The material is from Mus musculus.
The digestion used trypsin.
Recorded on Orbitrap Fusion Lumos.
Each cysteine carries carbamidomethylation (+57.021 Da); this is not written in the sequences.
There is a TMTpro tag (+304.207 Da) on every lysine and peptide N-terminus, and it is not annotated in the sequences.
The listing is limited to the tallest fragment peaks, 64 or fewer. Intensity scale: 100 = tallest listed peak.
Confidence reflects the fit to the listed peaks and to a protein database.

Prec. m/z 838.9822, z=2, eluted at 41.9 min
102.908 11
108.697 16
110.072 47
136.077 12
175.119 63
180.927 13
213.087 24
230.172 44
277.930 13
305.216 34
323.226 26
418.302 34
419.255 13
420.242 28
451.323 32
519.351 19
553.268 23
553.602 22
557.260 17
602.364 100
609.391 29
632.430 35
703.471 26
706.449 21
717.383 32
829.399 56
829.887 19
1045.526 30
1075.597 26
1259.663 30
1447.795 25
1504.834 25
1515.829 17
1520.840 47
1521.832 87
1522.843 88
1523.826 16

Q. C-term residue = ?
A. It is arginine (R).

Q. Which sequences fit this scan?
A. LTLAQEDLISNR
Est. probability: 99%
Other possibilities: nothing close

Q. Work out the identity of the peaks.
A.
175.119 → y1
602.364 → y5
717.383 → y6
1045.526 → y9
1259.663 → y11
418.302 → b1
519.351 → b2
632.430 → b3
703.471 → b4
1075.597 → b7
829.399 → y7-NH3
305.216 → cleaved tag

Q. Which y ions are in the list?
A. y1, y5, y6, y9 and y11.

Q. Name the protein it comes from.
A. Early endosome antigen 1 (Eea1, Q8BL66), residues 1056 to 1067.

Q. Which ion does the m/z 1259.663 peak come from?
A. Identity of m/z 1259.663: y11 - the last 11 residues (TLAQEDLISNR), charge 1+.